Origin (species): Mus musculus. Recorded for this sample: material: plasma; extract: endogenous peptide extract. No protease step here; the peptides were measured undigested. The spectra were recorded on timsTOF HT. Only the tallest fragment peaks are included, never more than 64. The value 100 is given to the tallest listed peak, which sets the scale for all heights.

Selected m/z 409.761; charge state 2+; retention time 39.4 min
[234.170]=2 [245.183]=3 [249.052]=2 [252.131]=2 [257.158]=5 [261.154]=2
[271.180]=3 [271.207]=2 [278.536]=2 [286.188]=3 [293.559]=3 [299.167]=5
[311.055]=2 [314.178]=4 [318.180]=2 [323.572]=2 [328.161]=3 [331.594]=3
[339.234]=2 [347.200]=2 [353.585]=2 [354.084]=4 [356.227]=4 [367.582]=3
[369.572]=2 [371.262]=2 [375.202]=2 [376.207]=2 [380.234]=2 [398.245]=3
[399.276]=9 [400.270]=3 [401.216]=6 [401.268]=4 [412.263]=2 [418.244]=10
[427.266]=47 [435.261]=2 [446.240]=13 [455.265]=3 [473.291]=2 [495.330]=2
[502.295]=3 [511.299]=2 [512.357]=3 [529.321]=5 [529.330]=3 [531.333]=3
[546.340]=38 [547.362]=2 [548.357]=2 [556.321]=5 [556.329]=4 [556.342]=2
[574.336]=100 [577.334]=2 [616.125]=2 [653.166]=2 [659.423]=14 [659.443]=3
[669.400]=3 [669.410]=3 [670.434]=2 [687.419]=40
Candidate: KGAGLFLL (prob. 40%) or IKNAFIL (prob. 35%) or QKVAFLL (prob. 15%)
More than one sequence is compatible with the scan.
Ions assigned, assuming the first:
245.18 y2
257.16 b3
314.18 b4
427.27 b5
574.34 b6
687.42 b7
556.32 b6-18
669.41 b7-18
286.19 a4
546.34 a6
659.42 a7
299.17 int(GAGL)
318.18 int(GLF)